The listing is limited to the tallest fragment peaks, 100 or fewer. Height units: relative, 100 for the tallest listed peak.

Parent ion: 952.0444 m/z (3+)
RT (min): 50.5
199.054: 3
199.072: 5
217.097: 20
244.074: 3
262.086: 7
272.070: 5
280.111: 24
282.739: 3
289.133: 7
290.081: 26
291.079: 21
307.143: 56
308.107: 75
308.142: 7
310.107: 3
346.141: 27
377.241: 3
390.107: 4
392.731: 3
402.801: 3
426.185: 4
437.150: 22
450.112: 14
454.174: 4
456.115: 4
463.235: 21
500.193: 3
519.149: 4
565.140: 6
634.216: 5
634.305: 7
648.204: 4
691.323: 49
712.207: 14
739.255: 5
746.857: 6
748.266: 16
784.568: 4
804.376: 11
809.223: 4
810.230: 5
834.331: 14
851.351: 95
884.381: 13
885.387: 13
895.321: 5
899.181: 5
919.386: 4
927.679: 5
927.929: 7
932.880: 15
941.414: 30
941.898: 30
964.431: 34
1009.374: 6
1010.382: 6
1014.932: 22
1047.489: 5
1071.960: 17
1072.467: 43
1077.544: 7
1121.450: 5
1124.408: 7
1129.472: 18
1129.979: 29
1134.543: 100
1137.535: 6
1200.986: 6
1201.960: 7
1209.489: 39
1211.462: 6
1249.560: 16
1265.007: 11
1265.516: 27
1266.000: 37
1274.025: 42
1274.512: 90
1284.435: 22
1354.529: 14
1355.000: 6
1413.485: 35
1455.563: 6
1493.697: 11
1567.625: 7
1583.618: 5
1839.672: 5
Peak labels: [(307.143, "y2 +C(+57.02)K"), (463.235, "y4 +GV"), (634.305, "y6 +GN"), (691.323, "y7 +G"), (851.351, "y8 +C(+57.02)"), (426.185, "y8^2"), (964.431, "y9 +I"), (1134.543, "y11 +GL"), (1249.560, "y12 +N(+0.98)"), (746.857, "y14^2 +RS"), (804.376, "y15^2 +D"), (884.381, "y16^2 +C(+57.02)"), (941.414, "y17^2 +N"), (1014.932, "y18^2 +F"), (1071.960, "y19^2 +N"), (1129.472, "y20^2 +D"), (1209.489, "y21^2 +C(+57.02)"), (1274.025, "y22^2 +E"), (308.107, "b2 +FC(+57.02)"), (437.150, "b3 +E"), (712.207, "b5 +C(+57.02)D"), (1274.512, "b22^2"), (1354.529, "b23^2 +C(+57.02)"), (289.133, "y2-18"), (834.331, "y8-17"), (932.880, "y17-17^2"), (1200.986, "y21-17^2"), (1265.007, "y22-18^2"), (1265.516, "y22-17^2"), (809.223, "b6-17"), (1266.000, "b22-17^2"), (280.111, "a2"), (262.086, "internal C(+57.02)E-28"), (272.070, "internal C(+57.02)E-18"), (290.081, "internal C(+57.02)E"), (390.107, "internal C(+57.02)DN"), (450.112, "internal C(+57.02)EC(+57.02)"), (519.149, "internal EC(+57.02)DN"), (565.140, "internal C(+57.02)EC(+57.02)D"), (1072.467, "y19^2+i"), (1129.979, "y20^2+i")]
Plausible peptides:
1) FC(+57.02)EC(+57.02)DNFNC(+57.02)DRSN(+0.98)GLIC(+57.02)GGNGVC(+57.02)K | 99%
Mods: carbamidomethylation on C2, carbamidomethylation on C4, carbamidomethylation on C9, deamidation on N13, carbamidomethylation on C17 and carbamidomethylation on C23 | Theoretical neutral mass: 2853.1033 Da | Precursor mass error: +2.8 ppm | Intensity explained: 74% | Cleavages seen: 18 of 23 | Organism: Homo sapiens | Residues whose order the peaks leave open: F1-C2, R11-S12, G14-L15, G19-N20, G21-V22

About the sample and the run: The biological material was derived from Homo sapiens. The sample: strain: U2OS; treatment: untreated; time: 0 h; extract: His10-SUMO-2 conjugate purification (denaturing). Peptides were generated by digestion with trypsin. Precursor fragmentation: HCD.